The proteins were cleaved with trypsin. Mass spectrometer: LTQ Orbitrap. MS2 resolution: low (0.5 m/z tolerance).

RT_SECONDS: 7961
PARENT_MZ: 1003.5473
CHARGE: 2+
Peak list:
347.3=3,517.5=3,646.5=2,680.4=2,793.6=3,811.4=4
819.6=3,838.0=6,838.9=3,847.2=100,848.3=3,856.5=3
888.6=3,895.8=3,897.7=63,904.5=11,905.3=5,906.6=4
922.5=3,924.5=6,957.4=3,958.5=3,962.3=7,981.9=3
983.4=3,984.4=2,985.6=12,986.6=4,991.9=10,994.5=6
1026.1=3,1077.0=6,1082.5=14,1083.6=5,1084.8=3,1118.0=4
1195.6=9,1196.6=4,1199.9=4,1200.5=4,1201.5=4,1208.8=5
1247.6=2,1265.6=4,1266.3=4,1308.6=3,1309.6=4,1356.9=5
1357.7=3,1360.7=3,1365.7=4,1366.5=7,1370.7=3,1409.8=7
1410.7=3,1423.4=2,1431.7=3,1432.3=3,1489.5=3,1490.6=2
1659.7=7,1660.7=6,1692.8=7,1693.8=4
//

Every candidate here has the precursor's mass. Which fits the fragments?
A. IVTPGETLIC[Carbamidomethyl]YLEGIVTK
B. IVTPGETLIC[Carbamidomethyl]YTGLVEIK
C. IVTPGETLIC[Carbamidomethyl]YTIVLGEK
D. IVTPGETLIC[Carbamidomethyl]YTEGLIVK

The peptide is IVTPGETLIC[Carbamidomethyl]YLEGIVTK (A). b and y ions matched to peaks: 18 for A, 12 for B, 12 for C and 12 for D.

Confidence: 99%
Peak assignments: y15^2 (847.2), y16^2 (897.7), y9 (1082.5), y8-H2O (904.5), y10 (1195.6), y15 (1692.8), b15 (1659.7), y12 (1409.8), b9 (924.5), b15+i (1660.7), prec-H2O^2 (994.5), y9+i (1083.6), y8-H2O+i (905.3), y15+i (1693.8), y10+i (1196.6), b9-H2O (906.6), b8 (811.4), y3 (347.3), y8 (922.5), b12 (1360.7), y12+i (1410.7), b7-H2O (680.4), b11 (1247.6)